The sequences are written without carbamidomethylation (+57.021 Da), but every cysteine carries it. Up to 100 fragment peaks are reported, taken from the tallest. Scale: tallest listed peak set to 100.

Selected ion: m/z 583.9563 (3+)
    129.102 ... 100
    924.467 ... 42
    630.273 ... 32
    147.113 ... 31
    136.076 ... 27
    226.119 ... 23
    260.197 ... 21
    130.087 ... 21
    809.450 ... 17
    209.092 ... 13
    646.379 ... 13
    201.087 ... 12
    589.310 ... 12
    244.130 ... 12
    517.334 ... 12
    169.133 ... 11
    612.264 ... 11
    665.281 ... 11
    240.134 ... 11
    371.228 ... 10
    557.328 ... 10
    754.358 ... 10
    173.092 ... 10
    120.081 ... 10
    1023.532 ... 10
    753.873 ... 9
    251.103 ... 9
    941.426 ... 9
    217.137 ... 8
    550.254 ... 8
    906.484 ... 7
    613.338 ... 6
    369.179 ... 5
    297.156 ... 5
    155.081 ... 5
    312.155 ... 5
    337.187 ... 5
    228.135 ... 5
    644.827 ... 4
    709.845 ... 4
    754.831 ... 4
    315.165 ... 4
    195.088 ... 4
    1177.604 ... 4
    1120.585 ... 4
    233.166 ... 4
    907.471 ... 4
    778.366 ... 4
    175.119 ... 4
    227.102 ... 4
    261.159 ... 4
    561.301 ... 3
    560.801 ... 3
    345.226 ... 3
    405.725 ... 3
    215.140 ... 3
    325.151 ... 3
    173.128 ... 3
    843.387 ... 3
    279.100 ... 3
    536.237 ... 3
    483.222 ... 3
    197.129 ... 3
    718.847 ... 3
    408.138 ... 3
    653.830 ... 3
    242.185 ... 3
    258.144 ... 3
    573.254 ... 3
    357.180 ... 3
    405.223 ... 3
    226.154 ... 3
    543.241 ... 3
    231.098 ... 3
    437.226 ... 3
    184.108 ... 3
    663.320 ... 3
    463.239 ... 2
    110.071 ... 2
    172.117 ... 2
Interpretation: DKAEEGPVDYEKEIK (99%)
Modified residues: none | Chemical formula: C76H120N18O29 | Precursor mass error: +0.1 ppm | From protein: Abscisic stress-ripening protein 1 (ASR1, Q08655) | Residues: 16-30 | Protein's organism: Solanum lycopersicum | Precursor neutral mass: 1748.847 Da
Matched peaks:
y1-H2O: 129.10
y1-NH3: 130.09
imm. Y: 136.08
y1: 147.11
internal GP: 155.08
internal PV-CO: 169.13
internal AE-CO: 173.09
internal PV: 197.13
internal AE: 201.09
b2-H2O: 226.12
b2-NH3: 227.10
internal EK-H2O: 240.13
y2-H2O: 242.19
b2: 244.13
internal DY-CO: 251.10
internal EK: 258.14
y2: 260.20
internal DY: 279.10
b3-H2O: 297.16
internal PVD: 312.16
b3: 315.17
internal GPVD: 369.18
y3-H2O: 371.23
y6^2: 405.22
internal DYE: 408.14
y4: 517.33
internal DYEK: 536.24
internal YEKE: 550.25
y9^2: 560.80
y9^2+i: 561.30
b5: 573.25
y10^2: 589.31
b6-H2O: 612.26
b6: 630.27
y11-H2O^2: 644.83
y5: 646.38
y11^2: 653.83
y12-NH3^2: 709.85
y13^2: 753.87
y6: 809.45
y7: 924.47
b9: 941.43
y8: 1023.53
y9: 1120.59
y10: 1177.60

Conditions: Derived from Solanum lycopersicum. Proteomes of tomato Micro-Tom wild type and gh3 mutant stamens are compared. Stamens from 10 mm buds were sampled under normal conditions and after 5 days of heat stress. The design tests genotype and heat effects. Conditions of this sample: strain: Micro-Tom; material: stamens from 10 mm floral buds. Proteins were cut into peptides with trypsin. Source instrument: Q Exactive.